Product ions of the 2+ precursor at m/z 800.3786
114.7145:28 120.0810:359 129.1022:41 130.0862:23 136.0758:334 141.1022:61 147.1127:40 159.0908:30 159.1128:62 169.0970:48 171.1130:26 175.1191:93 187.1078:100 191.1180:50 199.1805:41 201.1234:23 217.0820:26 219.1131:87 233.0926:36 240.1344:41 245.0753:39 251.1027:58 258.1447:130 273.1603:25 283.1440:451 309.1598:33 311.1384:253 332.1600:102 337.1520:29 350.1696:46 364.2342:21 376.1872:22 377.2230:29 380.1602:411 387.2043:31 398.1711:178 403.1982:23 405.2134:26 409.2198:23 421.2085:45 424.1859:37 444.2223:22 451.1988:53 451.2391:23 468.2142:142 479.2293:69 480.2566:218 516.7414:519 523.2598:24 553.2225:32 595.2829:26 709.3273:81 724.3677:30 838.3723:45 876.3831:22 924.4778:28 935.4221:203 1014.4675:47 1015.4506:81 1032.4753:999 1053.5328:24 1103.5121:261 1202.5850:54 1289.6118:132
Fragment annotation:
  175.1191 y1
  409.2198 y3
  480.2566 y4
  595.2829 y5
  709.3273 y6
  838.3723 y7
  935.4221 y8
  468.2142 y8++
  1032.4753 y9
  516.7414 y9++
  1103.5121 y10
  1202.5850 y11
  1289.6118 y12
  311.1384 b2
  398.1711 b3
  1014.4675 y9-H2O
  1015.4506 y9-NH3
  380.1602 b3-H2O
  479.2293 b4-H2O
  283.1440 a2
  141.1022 int AP-CO
  159.1128 int SV-CO
  169.0970 int AP
  171.1130 int VA
  187.1078 int SV
  233.0926 int YS-H2O
  240.1344 int SVA-H2O
  251.1027 int YS
  258.1447 int SVA
  332.1600 int YSV-H2O
  350.1696 int YSV
  421.2085 int YSVA
  553.2225 int PPEND
  120.0810 immonium F
  136.0758 immonium Y
ID: FYSVAPPENDASFR
Estimated confidence: 99%
Calculated mass: 1598.7365 Da; Precursor mass error: +3.8 ppm; Share of listed intensity explained: 86%; Backbone bonds with an ion: 11 of 13; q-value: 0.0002; Source protein: Thioredoxin domain-containing protein (CELE_ZK973.11, Q9N4L6); Organism: Caenorhabditis elegans; Neutral mass: 1598.743 Da; Order not shown by the fragments: F1-Y2, S12-F13

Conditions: Organisms in this study: Caenorhabditis elegans and Homo sapiens. Cleavage enzyme: trypsin. Run on Q Exactive HF, fragmented with HCD.